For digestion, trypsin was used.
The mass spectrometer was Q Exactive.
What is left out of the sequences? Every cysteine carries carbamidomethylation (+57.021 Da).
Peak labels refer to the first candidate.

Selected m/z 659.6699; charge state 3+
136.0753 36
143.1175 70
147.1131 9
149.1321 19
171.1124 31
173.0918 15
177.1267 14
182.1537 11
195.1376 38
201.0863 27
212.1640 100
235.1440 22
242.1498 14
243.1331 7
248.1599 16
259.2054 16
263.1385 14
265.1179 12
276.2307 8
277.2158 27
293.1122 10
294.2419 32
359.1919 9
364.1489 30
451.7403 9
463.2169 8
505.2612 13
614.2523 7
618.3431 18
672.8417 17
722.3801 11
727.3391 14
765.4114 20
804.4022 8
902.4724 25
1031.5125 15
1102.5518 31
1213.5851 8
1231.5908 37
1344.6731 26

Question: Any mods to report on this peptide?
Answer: Nope.

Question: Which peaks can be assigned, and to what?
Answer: 136.0753: immonium Y | 143.1175: a2 | 147.1131: y1 | 171.1124: b2 | 173.0918: internal AE-CO | 201.0863: internal AE | 235.1440: internal YV-CO | 242.1498: b3 | 243.1331: internal LE | 248.1599: y2 | 263.1385: internal YV | 265.1179: internal EY-CO | 293.1122: internal EY | 359.1919: y3-H2O | 364.1489: internal AEY | 451.7403: y7++ | 463.2169: internal AEYV | 505.2612: y4 | 618.3431: y5 | 672.8417: y11++ | 722.3801: y12++ | 765.4114: y6 | 902.4724: y7 | 1031.5125: y8 | 1102.5518: y9 | 1213.5851: y10-H2O | 1231.5908: y10 | 1344.6731: y11

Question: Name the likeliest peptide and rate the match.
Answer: GIAEYVLEAEHFLQETK
Posterior probability: 0.99

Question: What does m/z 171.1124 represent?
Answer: Ion: b2. m/z: 171.1124. Corresponds to the first 2 residues (GI), charge 1+.

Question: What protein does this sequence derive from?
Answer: MFN2 (MEDL_27245, A0A8S3RX23), residues 55 to 71.